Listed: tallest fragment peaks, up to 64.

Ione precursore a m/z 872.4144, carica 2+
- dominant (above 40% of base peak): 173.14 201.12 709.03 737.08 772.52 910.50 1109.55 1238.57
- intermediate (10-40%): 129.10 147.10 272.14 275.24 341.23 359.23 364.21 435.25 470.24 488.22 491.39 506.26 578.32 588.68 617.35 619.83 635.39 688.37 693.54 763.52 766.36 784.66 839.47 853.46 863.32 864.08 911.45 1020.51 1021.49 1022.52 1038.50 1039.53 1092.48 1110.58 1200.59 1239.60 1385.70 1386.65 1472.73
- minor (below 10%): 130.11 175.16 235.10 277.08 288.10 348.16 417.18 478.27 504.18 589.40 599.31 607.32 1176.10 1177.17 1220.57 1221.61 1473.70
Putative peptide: SLASFEAQGSGMSSEKK
Match probability: 99%
Other candidates: none close
Modified residues: none; Molecular formula: C72H118N20O28S; Calculated mass: 1742.8145 Da; Mass error: -0.2 ppm; Bond coverage: 13 of 16; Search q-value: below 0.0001; Species: Mus musculus; Order not shown by the fragments: S1-L2, G11-M12, S14-E15
Annotated peaks:
129.10,y1-H2O
147.10,y1
173.14,a2
201.12,b2
272.14,b3
275.24,y2
341.23,b4-H2O
359.23,b4
478.27,a5
488.22,b5-H2O
491.39,y4
506.26,b5
578.32,y5
607.32,a6
617.35,b6-H2O
619.83,y12^2+
635.39,b6
688.37,b7-H2O
693.54,y13^2+
737.08,y14^2+
763.52,y15-H2O^2+
766.36,y7
772.52,y15^2+
853.46,y8
863.32,precursor-H2O^2+
910.50,y9
911.45,y9 13C
1020.51,y10-H2O
1021.49,y10-NH3
1022.52,y10-NH3 13C
1038.50,y10
1039.53,y10 13C
1092.48,y11-NH3
1109.55,y11
1110.58,y11 13C
1220.57,y12-H2O
1238.57,y12
1239.60,y12 13C
1385.70,y13
1386.65,y13 13C
1472.73,y14
1473.70,y14 13C

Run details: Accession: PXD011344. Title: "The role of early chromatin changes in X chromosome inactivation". The sample under study is from Mus musculus. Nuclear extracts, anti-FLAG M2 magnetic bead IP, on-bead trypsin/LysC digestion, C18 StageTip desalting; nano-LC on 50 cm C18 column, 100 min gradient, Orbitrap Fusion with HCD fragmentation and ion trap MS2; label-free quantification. Conditions of this sample: strain: TX1072 female embryonic stem cell line or derived clone; material: embryonic stem cell nuclear extract; extract: anti-FLAG immunoprecipitation, on-bead digest. The digesting enzyme was trypsin. Peptides were fragmented with HCD and the spectra were recorded on Orbitrap Fusion. The fragment scans are low resolution (about ±0.5 m/z).